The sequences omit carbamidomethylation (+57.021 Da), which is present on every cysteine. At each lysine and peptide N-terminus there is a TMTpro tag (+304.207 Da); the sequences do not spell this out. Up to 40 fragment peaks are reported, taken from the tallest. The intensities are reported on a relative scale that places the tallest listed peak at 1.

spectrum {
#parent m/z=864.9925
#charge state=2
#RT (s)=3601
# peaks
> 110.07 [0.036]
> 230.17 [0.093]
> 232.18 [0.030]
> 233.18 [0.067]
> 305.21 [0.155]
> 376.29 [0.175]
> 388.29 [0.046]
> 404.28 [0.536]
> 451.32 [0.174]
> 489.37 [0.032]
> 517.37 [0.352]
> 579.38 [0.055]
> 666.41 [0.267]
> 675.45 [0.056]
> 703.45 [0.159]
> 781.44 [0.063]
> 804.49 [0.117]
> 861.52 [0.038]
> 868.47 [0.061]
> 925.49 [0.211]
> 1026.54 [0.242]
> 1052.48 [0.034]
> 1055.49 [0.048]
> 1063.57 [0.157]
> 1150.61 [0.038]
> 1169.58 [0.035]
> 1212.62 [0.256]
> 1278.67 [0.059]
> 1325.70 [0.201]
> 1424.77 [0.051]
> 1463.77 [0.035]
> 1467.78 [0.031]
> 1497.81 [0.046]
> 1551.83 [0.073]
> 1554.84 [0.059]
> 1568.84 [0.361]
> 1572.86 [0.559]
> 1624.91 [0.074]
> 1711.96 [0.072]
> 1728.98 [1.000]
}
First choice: VIWTGSDSQK
Estimated confidence: 99%
Other candidates: none in contention
Mods: only the fixed ones
Theoretical neutral mass: 1727.9703 Da
Share of listed intensity explained: 72%
Bonds covered: 9 of 9
Protein's organism: Rattus norvegicus
Neutral mass: 1727.970 Da
Peak assignments:
- 451.32: y1
- 579.38: y2
- 666.41: y3
- 781.44: y4
- 868.47: y5
- 925.49: y6
- 1026.54: y7
- 1212.62: y8
- 1325.70: y9
- 404.28: b1
- 517.37: b2
- 703.45: b3
- 804.49: b4
- 861.52: b5
- 1063.57: b7
- 1150.61: b8
- 1278.67: b9
- 376.29: a1
- 489.37: a2
- 675.45: a3
- 1728.98: prec
- 305.21: intact tag

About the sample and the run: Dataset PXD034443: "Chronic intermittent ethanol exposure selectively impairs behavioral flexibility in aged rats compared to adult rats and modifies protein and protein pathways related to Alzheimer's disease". The sample is from Rattus norvegicus. Proteolytic enzyme: trypsin. Instrument of acquisition: Q Exactive HF.